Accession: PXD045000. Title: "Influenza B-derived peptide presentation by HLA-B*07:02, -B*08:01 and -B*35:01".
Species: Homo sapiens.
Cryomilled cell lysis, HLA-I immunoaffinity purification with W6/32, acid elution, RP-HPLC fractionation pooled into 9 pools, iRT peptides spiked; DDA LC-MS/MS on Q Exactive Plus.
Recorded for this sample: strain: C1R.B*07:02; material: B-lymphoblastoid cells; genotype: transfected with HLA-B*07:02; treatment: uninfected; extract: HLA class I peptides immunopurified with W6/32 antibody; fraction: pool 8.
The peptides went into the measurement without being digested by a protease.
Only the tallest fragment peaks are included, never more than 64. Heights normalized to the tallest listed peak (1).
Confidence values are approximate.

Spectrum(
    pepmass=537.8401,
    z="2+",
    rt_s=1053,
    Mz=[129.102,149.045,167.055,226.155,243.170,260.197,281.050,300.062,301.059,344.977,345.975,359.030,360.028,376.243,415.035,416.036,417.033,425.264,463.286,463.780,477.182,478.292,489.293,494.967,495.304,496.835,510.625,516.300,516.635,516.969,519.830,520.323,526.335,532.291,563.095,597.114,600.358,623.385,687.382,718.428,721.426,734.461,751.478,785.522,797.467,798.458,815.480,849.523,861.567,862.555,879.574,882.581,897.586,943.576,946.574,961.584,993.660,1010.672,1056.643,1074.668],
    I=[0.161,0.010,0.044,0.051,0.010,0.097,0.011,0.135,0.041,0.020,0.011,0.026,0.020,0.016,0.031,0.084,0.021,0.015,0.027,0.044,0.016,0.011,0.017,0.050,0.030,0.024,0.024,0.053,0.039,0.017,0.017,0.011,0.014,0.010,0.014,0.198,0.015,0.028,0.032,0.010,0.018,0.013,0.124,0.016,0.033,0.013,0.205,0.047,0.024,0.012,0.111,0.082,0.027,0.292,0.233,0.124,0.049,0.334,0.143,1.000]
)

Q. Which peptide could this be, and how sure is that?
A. KPKM(+15.99)VSKKL (confidence 99%)

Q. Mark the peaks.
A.
* 226.155 = b2+
* 243.170 = y2-NH3+
* 260.197 = y2+
* 425.264 = y7++
* 463.286 = b8-H2O++
* 463.780 = b8-NH3++
* 600.358 = b5+
* 623.385 = b6-CH4SO+
* 687.382 = b6+
* 721.426 = y6+
* 751.478 = b7-CH4SO+
* 785.522 = y7-CH4SO+
* 797.467 = b7-H2O+
* 798.458 = b7-NH3+
* 815.480 = b7+
* 849.523 = y7+
* 879.574 = b8-CH4SO+
* 882.581 = y8-CH4SO+
* 943.576 = b8+
* 946.574 = y8+
* 1074.668 = precursor+

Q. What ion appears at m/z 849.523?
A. The ion observed at m/z 849.523 is y7+. It represents the last 7 residues (KMVSKKL), charge 1+.

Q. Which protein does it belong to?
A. E3 ubiquitin-protein ligase TRIM34 (TRIM34, Q9BYJ4), residues 266 to 274.